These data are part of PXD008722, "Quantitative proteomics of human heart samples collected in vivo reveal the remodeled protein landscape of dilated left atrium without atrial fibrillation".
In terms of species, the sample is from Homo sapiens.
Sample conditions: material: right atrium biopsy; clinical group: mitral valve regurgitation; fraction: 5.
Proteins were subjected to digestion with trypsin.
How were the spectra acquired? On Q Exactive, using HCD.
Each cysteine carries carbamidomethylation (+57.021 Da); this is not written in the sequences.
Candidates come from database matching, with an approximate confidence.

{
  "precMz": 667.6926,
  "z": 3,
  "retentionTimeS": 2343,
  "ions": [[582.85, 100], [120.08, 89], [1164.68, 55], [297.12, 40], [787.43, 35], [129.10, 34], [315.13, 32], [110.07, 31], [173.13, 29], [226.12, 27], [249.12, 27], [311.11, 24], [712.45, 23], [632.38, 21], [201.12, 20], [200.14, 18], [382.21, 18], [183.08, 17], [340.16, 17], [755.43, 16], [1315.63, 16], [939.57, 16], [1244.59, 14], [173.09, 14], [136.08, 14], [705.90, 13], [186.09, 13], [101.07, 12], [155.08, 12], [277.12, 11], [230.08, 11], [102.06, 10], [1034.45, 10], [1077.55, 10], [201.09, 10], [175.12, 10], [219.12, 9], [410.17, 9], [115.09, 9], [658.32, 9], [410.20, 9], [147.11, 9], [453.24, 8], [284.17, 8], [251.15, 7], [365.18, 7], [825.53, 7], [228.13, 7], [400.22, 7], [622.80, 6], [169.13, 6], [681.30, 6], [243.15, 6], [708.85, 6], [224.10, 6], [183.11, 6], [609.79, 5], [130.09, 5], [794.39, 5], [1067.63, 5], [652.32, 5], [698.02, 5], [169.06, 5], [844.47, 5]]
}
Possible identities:
  EANIYM[Oxidation]VPQNIKPALQR 0.99
Modifications: oxidation on M6
Error: +2.3 ppm
Explained intensity: 55%
Cleavages seen: 11 of 16
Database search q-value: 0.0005
Protein match: Dysferlin (DYSF, O75923)
Location: 1315-1331
Neutral mass: 2000.056 Da
Peak assignments: 101.07 is Q immonium, 102.06 is a1, 136.08 is Y immonium, 173.09 is a2, 175.12 is y1, 183.08 is b2-18, 186.09 is int(AN), 200.14 is int(NI-28), 201.09 is b2, 226.12 is int(PQ), 228.13 is int(NI), 297.12 is b3-18, 311.11 is int(YM[Oxidation]), 315.13 is b3, 340.16 is int(PQN), 410.17 is int(YM[Oxidation]V), 410.20 is b4-18, 453.24 is int(PQNI), 582.85 is y10^2, 632.38 is y11^2, 705.90 is y12^2, 712.45 is y6, 755.43 is y13-64^2, 787.43 is y13^2, 825.53 is y7, 939.57 is y8, 1067.63 is y9, 1164.68 is y10